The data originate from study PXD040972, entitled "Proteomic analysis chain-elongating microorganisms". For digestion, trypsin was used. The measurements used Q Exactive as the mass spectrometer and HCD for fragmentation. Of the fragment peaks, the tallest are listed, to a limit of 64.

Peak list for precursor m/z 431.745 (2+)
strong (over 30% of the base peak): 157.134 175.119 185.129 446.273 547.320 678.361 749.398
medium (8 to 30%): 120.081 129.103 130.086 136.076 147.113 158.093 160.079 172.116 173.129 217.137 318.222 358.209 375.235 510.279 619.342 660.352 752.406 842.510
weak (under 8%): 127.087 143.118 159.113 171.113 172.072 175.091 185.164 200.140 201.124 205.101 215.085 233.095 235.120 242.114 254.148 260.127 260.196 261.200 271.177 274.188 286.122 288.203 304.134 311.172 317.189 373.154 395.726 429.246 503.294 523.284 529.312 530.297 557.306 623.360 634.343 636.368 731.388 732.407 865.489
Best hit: LAMTASIR
Confidence in the match: very high
Modifications: none
Elemental formula: C36H67N11O11S
Theoretical neutral mass: 861.4742 Da
Stretches of unproven order: none
Fragment matches: 678.36: y6; 547.32: y5; 157.13: a2; 175.12: y1; 749.40: y7; 185.13: b2; 446.27: y4; 158.09: y1-NH3; 375.24: y3; 660.35: y6-H2O; 173.13: internal SI-CO; 358.21: y3-NH3; 271.18: y2-NH3; 205.10: internal MT-CO; 201.12: internal SI; 233.10: internal MT; 286.12: internal AMT-H2O; 731.39: y7-H2O; 288.20: y2; 530.30: y5-NH3; 215.09: internal MT-H2O; 529.31: y5-H2O; 242.11: internal TAS-H2O; 429.25: y4-NH3; 260.13: internal TAS; 304.13: internal AMT